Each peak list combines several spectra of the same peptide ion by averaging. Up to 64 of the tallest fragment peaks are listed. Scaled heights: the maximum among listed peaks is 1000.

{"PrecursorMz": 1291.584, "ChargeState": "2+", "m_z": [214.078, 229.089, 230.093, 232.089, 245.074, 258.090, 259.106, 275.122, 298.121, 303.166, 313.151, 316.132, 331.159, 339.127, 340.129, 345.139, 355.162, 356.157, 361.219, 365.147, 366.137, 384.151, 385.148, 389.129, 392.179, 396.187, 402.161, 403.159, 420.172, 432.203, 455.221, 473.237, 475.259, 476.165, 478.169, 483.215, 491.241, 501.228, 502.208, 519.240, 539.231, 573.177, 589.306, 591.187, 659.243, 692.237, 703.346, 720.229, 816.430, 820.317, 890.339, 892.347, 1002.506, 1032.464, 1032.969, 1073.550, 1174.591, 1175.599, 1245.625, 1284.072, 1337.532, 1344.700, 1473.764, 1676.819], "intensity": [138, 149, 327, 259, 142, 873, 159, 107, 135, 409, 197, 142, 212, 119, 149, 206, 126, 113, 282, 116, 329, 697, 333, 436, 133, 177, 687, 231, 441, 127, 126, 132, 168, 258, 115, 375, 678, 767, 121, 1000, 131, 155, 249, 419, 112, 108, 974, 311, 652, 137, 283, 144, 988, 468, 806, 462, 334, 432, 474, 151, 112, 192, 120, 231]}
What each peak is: 361.22 -> y3 +SVR | 475.26 -> y4 +N | 589.31 -> y5 +N | 703.35 -> y6 +N | 816.43 -> y7 +L | 1002.51 -> y8 +W | 1073.55 -> y9 +A | 1174.59 -> y10 +T | 1245.63 -> y11 +A | 1344.70 -> y12 +V | 1032.46 -> y18++ | 420.17 -> b5 | 519.24 -> b6 +V | 1337.53 -> b13 | 345.14 -> b4-H2O | 402.16 -> b5-H2O | 501.23 -> b6-H2O | 392.18 -> a5 | 491.24 -> a6 | 214.08 -> internal SSG-H2O | 229.09 -> internal NN | 230.09 -> internal PC(cam)-CO | 232.09 -> internal SSG | 245.07 -> internal DE | 258.09 -> internal PC(cam) | 331.16 -> internal SSGV | 389.13 -> internal PC(cam)M | 476.17 -> internal PC(cam)MS | 591.19 -> internal PC(cam)MSD | 720.23 -> internal PC(cam)MSDE | 403.16 -> b5-H2O isotope | 1032.97 -> y18++ isotope | 1175.60 -> y10 isotope
Interpretation: STSSGVPC(cam)MSDEVATAWLNNNSVR, probability 99%
Intensity explained: 71%

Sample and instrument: Organism(s): Zea mays. Fragmentation was carried out by CID.